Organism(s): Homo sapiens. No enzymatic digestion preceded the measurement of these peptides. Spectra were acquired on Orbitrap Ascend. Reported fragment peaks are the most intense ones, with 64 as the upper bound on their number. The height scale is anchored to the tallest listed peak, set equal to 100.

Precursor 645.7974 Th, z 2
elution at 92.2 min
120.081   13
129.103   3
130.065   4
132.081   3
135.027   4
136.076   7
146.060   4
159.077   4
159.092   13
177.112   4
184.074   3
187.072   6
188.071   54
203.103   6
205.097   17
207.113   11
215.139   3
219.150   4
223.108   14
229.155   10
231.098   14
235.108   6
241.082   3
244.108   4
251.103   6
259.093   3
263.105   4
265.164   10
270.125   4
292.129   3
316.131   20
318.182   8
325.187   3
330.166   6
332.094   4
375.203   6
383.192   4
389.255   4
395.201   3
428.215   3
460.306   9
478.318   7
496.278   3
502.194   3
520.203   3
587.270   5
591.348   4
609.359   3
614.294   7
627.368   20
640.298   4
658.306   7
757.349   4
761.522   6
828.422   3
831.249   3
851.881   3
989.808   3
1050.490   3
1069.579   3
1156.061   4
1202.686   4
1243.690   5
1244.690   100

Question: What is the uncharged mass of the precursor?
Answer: 1289.580 Da, where the mass equals 2 times (m/z − 1.00728).

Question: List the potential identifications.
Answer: TEVAADALGEEW
Posterior probability: 99%
Runners-up: n/a

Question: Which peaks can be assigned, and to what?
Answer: 205.097 y1 | 520.203 y4 | 231.098 b2 | 330.166 b3 | 587.270 b6 | 658.306 b7 | 316.131 y2-H2O | 502.194 y4-H2O | 383.192 b4-H2O | 640.298 b7-H2O | 203.103 a2 | 159.092 W immonium

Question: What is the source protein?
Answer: Small ribosomal subunit protein eS6 (RPS6, P62753), residues 34 to 45.